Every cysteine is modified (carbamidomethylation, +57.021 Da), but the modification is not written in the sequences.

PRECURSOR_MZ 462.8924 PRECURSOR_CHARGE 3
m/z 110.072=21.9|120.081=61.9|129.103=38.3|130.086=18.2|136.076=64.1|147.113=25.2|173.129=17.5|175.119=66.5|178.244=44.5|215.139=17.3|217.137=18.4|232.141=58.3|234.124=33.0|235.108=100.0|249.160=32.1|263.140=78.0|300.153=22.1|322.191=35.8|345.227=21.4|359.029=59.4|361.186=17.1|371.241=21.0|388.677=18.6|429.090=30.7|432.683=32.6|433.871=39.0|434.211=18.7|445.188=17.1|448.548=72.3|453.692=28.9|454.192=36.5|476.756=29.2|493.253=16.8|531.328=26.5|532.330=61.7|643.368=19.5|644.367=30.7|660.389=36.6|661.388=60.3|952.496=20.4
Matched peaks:
147.113: y1
952.496: y8
476.756: y8 2+
129.103: y1-H2O
130.086: y1-NH3
110.072: Imm-H
120.081: Imm-F
136.076: Imm-Y
Proposed peptide: [+42.0106]-MNFPAHLHYSK
ID confidence: 60%
Competing matches: -

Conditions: Taxon: Moorella thermoacetica ATCC 39073. Conditions of this sample: strain: ATCC 39073. Cleaved with trypsin. Acquisition: HCD on Orbitrap Fusion Lumos.